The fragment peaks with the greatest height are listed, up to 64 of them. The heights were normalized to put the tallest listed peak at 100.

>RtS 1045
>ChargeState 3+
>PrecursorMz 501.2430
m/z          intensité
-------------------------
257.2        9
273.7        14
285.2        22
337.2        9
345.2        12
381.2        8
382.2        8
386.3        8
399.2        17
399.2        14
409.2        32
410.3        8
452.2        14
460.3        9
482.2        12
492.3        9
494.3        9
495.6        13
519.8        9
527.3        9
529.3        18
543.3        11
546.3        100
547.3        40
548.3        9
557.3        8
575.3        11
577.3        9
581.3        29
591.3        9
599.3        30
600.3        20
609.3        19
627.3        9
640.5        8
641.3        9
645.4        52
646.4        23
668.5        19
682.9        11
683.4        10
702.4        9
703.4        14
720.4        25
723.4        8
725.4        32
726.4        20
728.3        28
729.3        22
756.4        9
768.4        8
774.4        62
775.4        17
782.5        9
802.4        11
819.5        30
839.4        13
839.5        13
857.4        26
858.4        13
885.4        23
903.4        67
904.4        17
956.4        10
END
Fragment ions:
  257.2 a2
  273.7 y4^2+
  285.2 b2
  381.2 b3-H2O
  399.2 b3
  409.2 y3
  410.3 y3 isotope
  452.2 y7^2+
  482.2 b4-H2O
  495.6 p-H2O^3+
  529.3 y4-NH3
  546.3 y4
  581.3 b5-H2O
  599.3 b5
  609.3 y10^2+
  627.3 y5-H2O
  645.4 y5
  646.4 y5 isotope
  682.9 y11^2+
  728.3 b6
  774.4 y6
  775.4 y6 isotope
  839.4 b7-H2O
  857.4 b7
  858.4 b7 isotope
  903.4 y7
  904.4 y7 isotope
  956.4 b8
Peptide call: HFNTVEEVHSRF (confident)
PTMs: none | Chemical formula: C67H96N20O20 | Calculated mass: 1500.7110 Da | Intensity explained: 59% | Cleavages seen: 8 of 11 | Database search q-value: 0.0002 | From protein: Leukocyte elastase inhibitor (SERPINB1, P30740) | Protein positions: 59-70 | Taxon: Homo sapiens | Order taken from the database: T4-V5, S10-F12

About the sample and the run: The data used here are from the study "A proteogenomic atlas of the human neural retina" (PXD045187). The sample was sourced from Homo sapiens. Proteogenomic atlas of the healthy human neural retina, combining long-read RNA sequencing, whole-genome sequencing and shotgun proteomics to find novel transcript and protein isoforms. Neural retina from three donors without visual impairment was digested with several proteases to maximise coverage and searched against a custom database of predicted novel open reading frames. Retina homogenised, reduced/alkylated, in-solution digestion with trypsin, chymotrypsin or LysC+AspN; Evosep One C18 (30 samples/day), timsTOF Pro 2, positive mode dda-PASEF. Recorded for this sample: material: neural retina; clinical group: healthy (no visual impairment). Protease: chymotrypsin. The instrument in this experiment was timsTOF Pro 2. Fragment masses are of low resolution, good to about 0.5 m/z.